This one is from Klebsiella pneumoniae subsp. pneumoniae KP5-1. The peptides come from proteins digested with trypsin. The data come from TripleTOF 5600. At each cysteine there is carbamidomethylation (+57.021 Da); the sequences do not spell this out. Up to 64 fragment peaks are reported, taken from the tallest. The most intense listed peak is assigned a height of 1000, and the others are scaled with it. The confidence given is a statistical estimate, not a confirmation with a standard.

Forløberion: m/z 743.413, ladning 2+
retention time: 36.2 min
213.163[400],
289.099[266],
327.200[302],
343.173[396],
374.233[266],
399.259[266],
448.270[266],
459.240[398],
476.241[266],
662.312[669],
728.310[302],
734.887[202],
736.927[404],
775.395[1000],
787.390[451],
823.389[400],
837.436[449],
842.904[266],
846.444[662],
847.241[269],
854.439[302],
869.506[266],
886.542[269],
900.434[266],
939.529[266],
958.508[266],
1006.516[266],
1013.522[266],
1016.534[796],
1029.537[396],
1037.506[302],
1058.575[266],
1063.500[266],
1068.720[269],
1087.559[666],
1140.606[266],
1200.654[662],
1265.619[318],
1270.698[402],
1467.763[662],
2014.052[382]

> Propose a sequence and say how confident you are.
TALLAGLALGEVDSR - high

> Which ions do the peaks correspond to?
b4 399.259
y4 476.241
y6 662.312
parent-17(2+) 734.887
y7 775.395
y8 846.444
y10 1016.534
y11 1087.559
y12 1200.654

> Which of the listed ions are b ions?
b4.

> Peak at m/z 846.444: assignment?
The peak at m/z 846.444 is assigned to y8, which represents the last 8 residues (ALGEVDSR), charge 1+.

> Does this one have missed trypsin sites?
No, none.

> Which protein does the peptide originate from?
Plasmid stable inheritance protein (NCTC13443_01076, A0A377UXC8), residues 71 to 85; the same sequence is also encoded elsewhere (other genes: 17).